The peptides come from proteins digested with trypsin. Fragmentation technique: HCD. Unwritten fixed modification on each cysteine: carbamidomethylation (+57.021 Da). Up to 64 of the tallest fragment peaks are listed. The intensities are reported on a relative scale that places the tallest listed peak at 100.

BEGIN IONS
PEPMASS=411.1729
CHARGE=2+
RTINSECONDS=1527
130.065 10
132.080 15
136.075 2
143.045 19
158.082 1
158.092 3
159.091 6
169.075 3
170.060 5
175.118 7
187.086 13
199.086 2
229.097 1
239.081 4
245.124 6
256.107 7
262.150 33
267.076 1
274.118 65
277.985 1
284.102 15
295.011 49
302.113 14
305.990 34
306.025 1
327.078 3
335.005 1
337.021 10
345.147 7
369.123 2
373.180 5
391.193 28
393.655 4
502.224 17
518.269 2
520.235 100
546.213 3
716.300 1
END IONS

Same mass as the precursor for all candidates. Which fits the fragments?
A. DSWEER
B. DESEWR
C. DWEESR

Choice C (DWEESR). b and y ions with a match: 1 for A, 1 for B and 5 for C.

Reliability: highly likely
Annotation:
y1-NH3: 158.092
Imm-W: 159.091
y1: 175.118
y2-NH3: 245.124
y2: 262.150
a2: 274.118
b2-H2O: 284.102
b2: 302.113
y5-NH3(2+): 345.147
y3-H2O: 373.180
y3: 391.193
y4-H2O: 502.224
y4: 520.235